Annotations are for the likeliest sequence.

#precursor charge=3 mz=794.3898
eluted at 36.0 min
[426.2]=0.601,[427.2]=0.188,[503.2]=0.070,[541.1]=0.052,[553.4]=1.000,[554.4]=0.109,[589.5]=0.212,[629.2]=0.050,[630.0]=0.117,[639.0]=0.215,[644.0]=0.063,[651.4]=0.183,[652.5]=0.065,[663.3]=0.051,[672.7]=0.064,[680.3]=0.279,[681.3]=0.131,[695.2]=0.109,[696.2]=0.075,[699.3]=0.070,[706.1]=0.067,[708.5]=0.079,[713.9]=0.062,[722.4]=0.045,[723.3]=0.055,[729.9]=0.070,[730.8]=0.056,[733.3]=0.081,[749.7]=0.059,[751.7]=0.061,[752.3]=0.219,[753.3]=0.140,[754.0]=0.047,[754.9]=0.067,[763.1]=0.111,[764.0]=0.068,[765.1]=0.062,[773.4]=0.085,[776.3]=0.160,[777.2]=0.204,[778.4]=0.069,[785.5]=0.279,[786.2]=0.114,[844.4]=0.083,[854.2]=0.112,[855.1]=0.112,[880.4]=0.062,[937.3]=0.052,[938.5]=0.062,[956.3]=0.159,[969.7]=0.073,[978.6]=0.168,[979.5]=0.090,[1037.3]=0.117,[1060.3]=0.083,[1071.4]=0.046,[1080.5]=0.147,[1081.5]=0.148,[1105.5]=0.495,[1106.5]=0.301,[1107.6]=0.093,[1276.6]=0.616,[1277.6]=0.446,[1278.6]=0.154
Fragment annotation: 426.2 is y4, 695.2 is y7 +PGD, 752.3 is y8 +G, 880.4 is y9 +Q, 937.3 is y10 +G, 1105.5 is y12 +PA, 553.4 is y12²⁺, 651.4 is y14²⁺ +PV, 1080.5 is b11, 589.5 is b12²⁺ +P, 1276.6 is b13 +V, 639.0 is b13²⁺, 844.4 is b18²⁺, 978.6 is b21²⁺ +PGD, 630.0 is b13-H2O²⁺, 713.9 is b15-H2O²⁺, 427.2 is y4+i, 753.3 is y8+i, 1106.5 is y12+i, 1277.6 is b13+i
Proposed sequence: HGPVSVEGTTDPVPAGQGPGDPGPR
How sure: secure, 99%
Competing matches: none found
Formula: C101H157N31O36
Theoretical neutral mass: 2380.1408 Da
Error: +2.9 ppm
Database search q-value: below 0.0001
Measured neutral mass: 2380.148 Da

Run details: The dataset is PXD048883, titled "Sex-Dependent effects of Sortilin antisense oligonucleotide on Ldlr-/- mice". Sample source (organism): Mus musculus. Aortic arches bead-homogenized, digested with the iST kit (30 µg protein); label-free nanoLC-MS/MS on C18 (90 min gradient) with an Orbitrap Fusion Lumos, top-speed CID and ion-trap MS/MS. Conditions of this sample: material: aortic arch; genotype: Ldlr knockout; medium: high-fat diet; time: 15 weeks of treatment; treatment: control antisense oligonucleotide (ASO-CT). The proteins underwent trypsin digestion. Instrument used: Orbitrap Fusion Lumos. Fragmentation used: CID. Fragment m/z values are accurate only to about 0.5.